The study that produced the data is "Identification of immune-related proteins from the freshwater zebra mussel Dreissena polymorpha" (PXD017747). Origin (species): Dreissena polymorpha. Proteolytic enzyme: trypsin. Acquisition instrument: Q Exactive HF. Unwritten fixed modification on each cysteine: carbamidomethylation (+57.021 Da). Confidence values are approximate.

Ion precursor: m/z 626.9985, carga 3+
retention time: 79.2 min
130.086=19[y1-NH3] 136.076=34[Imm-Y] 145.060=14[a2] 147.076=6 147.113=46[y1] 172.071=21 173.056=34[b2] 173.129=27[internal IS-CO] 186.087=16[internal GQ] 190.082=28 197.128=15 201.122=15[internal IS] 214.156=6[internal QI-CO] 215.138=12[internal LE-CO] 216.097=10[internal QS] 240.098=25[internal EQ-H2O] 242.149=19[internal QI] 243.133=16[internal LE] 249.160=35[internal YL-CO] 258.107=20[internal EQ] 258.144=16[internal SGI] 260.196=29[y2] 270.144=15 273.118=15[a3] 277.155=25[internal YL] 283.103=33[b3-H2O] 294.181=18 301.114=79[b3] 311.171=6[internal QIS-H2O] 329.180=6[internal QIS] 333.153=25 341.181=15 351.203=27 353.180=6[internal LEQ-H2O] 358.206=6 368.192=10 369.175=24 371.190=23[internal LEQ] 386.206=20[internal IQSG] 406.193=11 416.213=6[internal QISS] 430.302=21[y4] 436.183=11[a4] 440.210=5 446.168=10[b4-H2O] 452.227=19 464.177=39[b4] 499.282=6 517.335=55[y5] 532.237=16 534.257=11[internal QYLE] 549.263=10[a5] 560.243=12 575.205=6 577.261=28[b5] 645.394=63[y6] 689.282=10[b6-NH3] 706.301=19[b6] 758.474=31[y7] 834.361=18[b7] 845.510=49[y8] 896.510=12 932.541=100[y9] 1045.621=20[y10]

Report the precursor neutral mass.
Take the m/z, subtract 1.00728, multiply what remains by 3, and you get 1877.974 Da.

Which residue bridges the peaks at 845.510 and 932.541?
For a gap of 87.031, the match is serine (S), with residue mass 87.032.

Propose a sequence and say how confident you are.
DGQYLEQISSIQSGIIK
How sure: 99%

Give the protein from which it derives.
Uncharacterized protein (DPMN_187041, A0A9D4I8P9), residues 408 to 424.

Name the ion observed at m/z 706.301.
m/z: 706.301 | Ion: b6 | Description: the first 6 residues (DGQYLE), charge 1+

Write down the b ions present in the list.
b2, b3, b4, b5, b6 and b7.